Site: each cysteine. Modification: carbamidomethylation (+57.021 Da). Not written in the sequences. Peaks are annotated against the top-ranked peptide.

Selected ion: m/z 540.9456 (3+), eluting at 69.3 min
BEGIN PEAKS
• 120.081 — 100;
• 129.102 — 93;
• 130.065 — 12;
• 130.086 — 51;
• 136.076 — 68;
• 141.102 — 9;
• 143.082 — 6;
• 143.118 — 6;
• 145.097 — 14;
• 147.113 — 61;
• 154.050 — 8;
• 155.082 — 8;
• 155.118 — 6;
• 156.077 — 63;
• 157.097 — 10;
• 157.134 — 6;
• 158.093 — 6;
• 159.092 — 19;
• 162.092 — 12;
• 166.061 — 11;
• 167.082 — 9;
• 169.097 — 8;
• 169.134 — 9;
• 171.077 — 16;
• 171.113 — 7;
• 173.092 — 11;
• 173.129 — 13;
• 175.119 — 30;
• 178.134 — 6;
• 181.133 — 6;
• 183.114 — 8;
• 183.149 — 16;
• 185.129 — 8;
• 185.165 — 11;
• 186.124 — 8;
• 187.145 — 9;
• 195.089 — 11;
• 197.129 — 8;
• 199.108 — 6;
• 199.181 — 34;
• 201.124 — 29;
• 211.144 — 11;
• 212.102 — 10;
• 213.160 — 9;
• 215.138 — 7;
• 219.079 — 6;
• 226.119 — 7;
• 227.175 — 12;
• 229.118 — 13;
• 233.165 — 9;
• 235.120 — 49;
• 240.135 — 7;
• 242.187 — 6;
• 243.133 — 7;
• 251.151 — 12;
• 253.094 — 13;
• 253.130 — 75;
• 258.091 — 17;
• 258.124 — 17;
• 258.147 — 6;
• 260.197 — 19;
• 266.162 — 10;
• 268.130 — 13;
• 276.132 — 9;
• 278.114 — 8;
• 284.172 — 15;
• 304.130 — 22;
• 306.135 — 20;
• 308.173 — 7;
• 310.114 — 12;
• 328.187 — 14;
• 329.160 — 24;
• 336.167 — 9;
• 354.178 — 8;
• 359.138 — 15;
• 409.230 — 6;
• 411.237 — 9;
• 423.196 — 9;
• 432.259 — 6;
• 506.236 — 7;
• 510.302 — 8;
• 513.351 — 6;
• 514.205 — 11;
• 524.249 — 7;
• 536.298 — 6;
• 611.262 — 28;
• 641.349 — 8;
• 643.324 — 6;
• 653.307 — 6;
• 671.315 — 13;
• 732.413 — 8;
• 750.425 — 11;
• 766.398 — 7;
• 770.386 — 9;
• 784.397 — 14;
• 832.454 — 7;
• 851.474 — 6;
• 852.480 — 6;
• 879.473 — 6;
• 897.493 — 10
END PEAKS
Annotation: y1 +H at 156.08, y2 +P at 253.13, y3 +T at 354.18, y4 +C at 514.21, y5 +P at 611.26, y5 2+ at 306.14, b2 +LL at 227.18, b8 at 897.49, y2-H2O at 235.12, y3-H2O at 336.17, b7-H2O at 732.41, b8-H2O at 879.47, a2 at 199.18, LGH internal at 308.17, GHD internal at 310.11, PCT internal at 359.14, Imm-F at 120.08
Possible sequences:
* LLLGHDTFIPCTPH: 0.99
Theoretical neutral mass: 1619.8130 Da
Intensity explained: 30%
Protein match: Bifunctional protein FolD (folD, Q73RS2)
Location: 130-143
Cleavage: one end was not made by the enzyme

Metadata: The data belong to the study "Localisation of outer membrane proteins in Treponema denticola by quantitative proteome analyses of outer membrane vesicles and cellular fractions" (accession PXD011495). Derived from Treponema denticola ATCC 35405. The sample: strain: ATCC 35405. Proteins were cut into peptides with trypsin. Acquisition: HCD on Q Exactive.